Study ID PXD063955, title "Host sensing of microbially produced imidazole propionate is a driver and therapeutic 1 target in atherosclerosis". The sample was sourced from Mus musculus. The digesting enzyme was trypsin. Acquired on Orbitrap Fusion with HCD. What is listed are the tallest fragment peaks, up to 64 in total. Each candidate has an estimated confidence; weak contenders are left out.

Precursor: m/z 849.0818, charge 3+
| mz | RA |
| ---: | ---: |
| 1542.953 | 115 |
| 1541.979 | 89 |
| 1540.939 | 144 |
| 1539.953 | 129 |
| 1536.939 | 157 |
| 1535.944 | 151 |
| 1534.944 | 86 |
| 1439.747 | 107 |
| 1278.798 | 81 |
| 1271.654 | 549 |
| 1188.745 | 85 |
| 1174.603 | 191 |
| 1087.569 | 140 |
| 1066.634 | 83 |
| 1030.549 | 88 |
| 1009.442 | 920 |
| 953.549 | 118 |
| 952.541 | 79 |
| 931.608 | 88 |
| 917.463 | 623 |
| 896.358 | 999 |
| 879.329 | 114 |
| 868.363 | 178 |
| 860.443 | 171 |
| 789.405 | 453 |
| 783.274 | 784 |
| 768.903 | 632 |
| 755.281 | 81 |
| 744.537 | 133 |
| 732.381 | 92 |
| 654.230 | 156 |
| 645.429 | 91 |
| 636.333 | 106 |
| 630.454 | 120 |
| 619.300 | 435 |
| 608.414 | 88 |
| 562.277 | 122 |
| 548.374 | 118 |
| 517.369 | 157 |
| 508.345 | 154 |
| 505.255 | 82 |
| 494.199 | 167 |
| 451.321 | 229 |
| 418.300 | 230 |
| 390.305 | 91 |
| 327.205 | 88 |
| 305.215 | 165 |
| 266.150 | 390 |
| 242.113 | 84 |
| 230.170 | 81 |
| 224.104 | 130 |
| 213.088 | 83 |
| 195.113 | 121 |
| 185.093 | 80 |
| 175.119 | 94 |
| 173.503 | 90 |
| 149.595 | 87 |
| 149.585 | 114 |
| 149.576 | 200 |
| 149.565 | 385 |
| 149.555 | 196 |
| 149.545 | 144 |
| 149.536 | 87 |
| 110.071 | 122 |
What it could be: {"[Acetyl]-AENHC[Carbamidomethyl]ELLPPAPSGLGAGLGGGLC[Carbamidomethyl]R": "99%"}
Modifications: acetylation on the N-terminus, carbamidomethylation on C5 and carbamidomethylation on C24 | Precursor error: +0.9 ppm | Matched intensity: 64% | Backbone bonds with an ion: 18 of 24 | Observed mass: 2544.224 Da | Order not shown by the fragments: A1-H4, P10-A11, G22-C24
Fragment matches: b7 896.358, b8 1009.442, b6 783.274, y17(2+) 768.903, y10 917.463, y14 1271.654, y8 789.405, y6 619.300, internal PPA 266.150, y13 1174.603, a7 868.363, y9 860.443, b4 494.199, b5 654.230, y12 1087.569, internal PSG-H2O 224.104, imm(H) 110.071, y5 562.277, internal PP 195.113, b7-NH3 879.329, y16 1439.747, y14(2+) 636.333, y1 175.119, y7 732.381, y11 1030.549, internal PSG 242.113, y4 505.255, a6 755.281, internal PS 185.093